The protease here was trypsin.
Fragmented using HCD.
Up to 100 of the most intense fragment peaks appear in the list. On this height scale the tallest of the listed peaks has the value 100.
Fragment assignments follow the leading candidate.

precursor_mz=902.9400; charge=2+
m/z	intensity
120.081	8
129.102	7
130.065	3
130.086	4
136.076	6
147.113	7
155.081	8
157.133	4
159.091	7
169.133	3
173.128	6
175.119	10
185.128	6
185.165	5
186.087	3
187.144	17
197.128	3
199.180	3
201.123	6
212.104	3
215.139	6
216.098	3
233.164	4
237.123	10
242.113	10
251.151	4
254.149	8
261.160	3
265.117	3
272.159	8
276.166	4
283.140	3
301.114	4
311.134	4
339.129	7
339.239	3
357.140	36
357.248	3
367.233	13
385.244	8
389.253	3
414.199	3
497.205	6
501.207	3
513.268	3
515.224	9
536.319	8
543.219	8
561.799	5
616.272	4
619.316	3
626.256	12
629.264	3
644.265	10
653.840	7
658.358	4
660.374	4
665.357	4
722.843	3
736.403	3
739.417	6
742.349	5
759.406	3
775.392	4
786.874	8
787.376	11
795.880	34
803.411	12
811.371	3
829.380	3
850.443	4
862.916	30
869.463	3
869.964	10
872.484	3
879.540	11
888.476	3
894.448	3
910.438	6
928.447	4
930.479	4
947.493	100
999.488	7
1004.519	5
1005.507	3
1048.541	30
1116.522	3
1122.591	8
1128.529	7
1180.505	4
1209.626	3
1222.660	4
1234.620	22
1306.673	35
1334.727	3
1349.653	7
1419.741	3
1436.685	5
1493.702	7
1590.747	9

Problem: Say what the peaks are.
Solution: 175.119 [y1 +R]; 276.166 [y2 +T]; 389.253 [y3 +I]; 536.319 [y4 +F]; 665.357 [y5 +Q[Deamidated]]; 736.403 [y6 +A]; 850.443 [y7 +N]; 947.493 [y8 +P]; 1048.541 [y9 +T]; 1234.620 [y10 +W]; 1349.653 [y11 +D]; 1436.685 [y12 +S]; 1493.702 [y13 +G]; 1590.747 [y14 +P]; 795.880 [y14++]; 215.139 [b2 +TL]; 786.874 [y14-H2O++]; 787.376 [y14-NH3++]; 197.128 [b2-H2O]; 187.144 [a2]; 242.113 [internal PGS]; 283.140 [internal PNA]; 357.140 [internal PGSD]; 543.219 [internal PGSDW]; 644.265 [internal PGSDWT]; 120.081 [immonium F]; 159.091 [immonium W]

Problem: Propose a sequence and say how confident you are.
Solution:
* TLPGSDWTPNAQ[Deamidated]FITR (prob. 0.98)

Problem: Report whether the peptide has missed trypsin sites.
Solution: No missed cleavages.